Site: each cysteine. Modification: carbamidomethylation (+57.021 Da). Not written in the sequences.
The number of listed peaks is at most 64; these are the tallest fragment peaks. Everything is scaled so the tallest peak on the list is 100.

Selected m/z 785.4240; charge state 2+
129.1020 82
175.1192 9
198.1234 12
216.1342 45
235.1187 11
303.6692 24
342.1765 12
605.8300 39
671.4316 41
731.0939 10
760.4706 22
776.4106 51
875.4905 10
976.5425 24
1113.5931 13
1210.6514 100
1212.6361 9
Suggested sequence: GSSKPHTDKVGSITR, probability 90%
Formula: C65H112N22O23
Monoisotopic mass: 1568.8271 Da
Share of listed intensity explained: 68%
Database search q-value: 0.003
Measured neutral mass: 1568.833 Da
Matched peaks:
y11: 1210.6514
precursor-H2O++: 776.4106
int. SK: 216.1342
y11++: 605.8300
y9: 976.5425
y7: 760.4706
y10: 1113.5931
b4-H2O: 342.1765
int. SK-H2O: 198.1234
int. PH: 235.1187
y8: 875.4905
y1: 175.1192

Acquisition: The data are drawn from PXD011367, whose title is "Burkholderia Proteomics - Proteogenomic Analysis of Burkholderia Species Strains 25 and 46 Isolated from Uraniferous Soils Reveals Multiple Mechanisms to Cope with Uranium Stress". The sample was taken from Burkholderia sp. H5.7(2011). Conditions of this sample: strain: SRS-46; genome: SAMN08567954; material: cells; treatment: untreated (no uranium); dose: 0 µM uranium; time: 1 day; medium: 4 M medium with 0.04% yeast extract. Proteins were subjected to digestion with trypsin. Mass spectrometer used: Q Exactive.